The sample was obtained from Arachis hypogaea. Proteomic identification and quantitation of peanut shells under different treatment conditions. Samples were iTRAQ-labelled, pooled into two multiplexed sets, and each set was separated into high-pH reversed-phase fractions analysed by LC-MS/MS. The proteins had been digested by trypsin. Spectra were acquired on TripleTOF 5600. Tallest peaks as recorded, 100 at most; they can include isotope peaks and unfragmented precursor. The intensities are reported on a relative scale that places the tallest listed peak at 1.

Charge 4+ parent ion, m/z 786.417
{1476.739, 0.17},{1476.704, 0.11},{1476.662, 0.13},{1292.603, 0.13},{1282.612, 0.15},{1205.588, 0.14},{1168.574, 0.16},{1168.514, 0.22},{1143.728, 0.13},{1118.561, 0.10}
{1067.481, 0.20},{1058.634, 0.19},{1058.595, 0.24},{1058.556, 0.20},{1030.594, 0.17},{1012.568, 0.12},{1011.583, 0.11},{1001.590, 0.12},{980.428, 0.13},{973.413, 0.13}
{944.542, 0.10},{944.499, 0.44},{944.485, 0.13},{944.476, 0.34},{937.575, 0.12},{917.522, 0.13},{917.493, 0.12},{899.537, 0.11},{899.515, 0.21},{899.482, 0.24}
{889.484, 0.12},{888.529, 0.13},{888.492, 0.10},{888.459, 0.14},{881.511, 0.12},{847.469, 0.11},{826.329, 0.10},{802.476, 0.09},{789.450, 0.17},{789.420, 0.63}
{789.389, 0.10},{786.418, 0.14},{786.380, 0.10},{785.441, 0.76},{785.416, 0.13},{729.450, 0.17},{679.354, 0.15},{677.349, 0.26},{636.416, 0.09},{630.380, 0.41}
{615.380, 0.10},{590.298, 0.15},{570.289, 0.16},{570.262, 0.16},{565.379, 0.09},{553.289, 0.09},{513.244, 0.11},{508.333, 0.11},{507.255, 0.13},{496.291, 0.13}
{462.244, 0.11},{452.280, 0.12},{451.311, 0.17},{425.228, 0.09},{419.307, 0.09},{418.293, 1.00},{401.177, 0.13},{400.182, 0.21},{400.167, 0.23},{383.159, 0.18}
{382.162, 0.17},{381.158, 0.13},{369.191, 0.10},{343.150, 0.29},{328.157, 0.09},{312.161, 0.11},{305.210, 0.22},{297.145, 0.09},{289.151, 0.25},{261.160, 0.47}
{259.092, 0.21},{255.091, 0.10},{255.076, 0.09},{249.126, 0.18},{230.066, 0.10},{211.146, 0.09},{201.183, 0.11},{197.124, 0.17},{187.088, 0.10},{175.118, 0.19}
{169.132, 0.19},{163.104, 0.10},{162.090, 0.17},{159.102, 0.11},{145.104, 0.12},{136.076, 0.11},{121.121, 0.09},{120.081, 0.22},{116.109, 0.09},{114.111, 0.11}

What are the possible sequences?
[iTRAQ8plex]-LPDVTSLIPVVNNPSSSSSPGLSFGNPR
Match confidence: firm

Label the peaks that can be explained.
reporter ion (114.111); reporter ion (116.109); reporter ion (121.121); y1+ (175.118); cleaved tag (305.210); y3-NH3+ (369.191); b1+ (418.293); y10-H2O++ (507.255); y5+ (590.298); b3+ (630.380); y6+ (677.349); b4+ (729.450); prec++++ (786.418); b6-H2O+ (899.515); b6+ (917.522); y9+ (944.499); b7+ (1030.594); y11+ (1118.561); y12+ (1205.588); y13+ (1292.603); y15+ (1476.704)